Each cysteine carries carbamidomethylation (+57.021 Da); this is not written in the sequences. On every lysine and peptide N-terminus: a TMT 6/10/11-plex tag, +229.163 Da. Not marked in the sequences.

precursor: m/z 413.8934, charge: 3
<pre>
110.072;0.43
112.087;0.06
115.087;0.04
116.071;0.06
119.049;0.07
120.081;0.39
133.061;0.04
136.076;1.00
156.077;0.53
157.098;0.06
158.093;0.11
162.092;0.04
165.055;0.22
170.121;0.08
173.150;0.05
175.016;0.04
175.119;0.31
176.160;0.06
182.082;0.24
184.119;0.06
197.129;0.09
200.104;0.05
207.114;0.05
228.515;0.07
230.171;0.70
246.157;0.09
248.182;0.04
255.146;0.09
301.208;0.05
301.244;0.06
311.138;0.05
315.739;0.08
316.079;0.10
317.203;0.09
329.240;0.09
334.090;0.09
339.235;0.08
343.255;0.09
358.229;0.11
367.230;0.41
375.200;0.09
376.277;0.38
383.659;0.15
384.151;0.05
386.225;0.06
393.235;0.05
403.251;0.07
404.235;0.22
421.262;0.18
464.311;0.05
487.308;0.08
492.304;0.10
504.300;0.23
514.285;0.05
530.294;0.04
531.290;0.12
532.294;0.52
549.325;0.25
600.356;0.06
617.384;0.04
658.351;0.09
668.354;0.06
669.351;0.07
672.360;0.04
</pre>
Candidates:
#1 HYAGVLDVH, probable
Modified residues: only the fixed ones
Precursor error: -2.2 ppm
Share of listed intensity explained: 37%
Bonds covered: 5 of 8
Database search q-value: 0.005
Protein match: Glucose-6-phosphate isomerase (PGI1, P12709)
Peptide ends: one end was not made by the enzyme
Residues the ladder does not order: A3-G4, V5-D7
Fragment matches: 156.08 [y1], 255.15 [y2], 367.23 [b1], 184.12 [b1^2+], 530.29 [b2], 658.35 [b4], 339.24 [a1], 110.07 [H immonium], 136.08 [Y immonium], 230.17 [intact tag]

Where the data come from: Organism of origin: Saccharomyces cerevisiae. The study asks which nuclear proteins change in abundance in the earliest stages of replicative aging in budding yeast. Nuclei from young daughter cells (about 0-2 generations) and moderately aged mother cells (about 6-7 generations) from mini-chemostat aging devices were compared by TMT proteomics, with 5 biological replicates per group multiplexed together. Proteins were proteolysed with trypsin. Mass spectrometer used: Q Exactive.